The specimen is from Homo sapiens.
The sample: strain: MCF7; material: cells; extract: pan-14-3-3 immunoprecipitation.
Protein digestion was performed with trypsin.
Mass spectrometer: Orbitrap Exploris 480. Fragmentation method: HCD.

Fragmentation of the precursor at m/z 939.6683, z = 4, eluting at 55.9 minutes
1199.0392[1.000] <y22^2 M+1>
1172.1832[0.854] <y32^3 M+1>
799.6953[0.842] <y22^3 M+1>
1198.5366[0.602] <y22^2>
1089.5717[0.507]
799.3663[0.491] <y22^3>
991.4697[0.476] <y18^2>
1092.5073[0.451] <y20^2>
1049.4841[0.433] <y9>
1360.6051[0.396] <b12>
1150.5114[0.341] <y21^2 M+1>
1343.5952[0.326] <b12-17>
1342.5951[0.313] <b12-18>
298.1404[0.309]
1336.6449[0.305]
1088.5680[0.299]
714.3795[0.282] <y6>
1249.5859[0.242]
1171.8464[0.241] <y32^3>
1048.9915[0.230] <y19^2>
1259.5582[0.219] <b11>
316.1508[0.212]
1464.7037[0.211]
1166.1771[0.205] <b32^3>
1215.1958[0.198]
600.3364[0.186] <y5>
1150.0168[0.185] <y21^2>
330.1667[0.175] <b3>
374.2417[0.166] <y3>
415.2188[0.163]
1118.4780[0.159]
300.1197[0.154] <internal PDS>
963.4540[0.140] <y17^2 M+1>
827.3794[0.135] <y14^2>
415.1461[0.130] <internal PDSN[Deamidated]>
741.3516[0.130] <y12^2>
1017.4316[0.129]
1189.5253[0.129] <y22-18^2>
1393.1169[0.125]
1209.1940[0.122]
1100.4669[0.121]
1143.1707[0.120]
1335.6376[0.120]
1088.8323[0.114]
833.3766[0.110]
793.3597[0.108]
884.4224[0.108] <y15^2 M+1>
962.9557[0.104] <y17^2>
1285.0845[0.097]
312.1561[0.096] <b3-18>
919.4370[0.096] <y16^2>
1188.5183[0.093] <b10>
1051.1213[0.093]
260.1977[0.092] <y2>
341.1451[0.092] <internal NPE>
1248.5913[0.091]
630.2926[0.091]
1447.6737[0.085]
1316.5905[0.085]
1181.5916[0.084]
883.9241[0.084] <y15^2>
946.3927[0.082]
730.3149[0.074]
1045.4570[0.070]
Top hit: IESYLNDHSEATPDSN[Deamidated]GSALGDRFEGYDNPENLK (almost certain)
Mods: deamidation on N16
Theoretical neutral mass: 3754.6507 Da
Error: -1.8 ppm
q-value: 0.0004
Protein match: Protein FAM83B (FAM83B, Q5T0W9)
Protein positions: 497-530
Taxon: Homo sapiens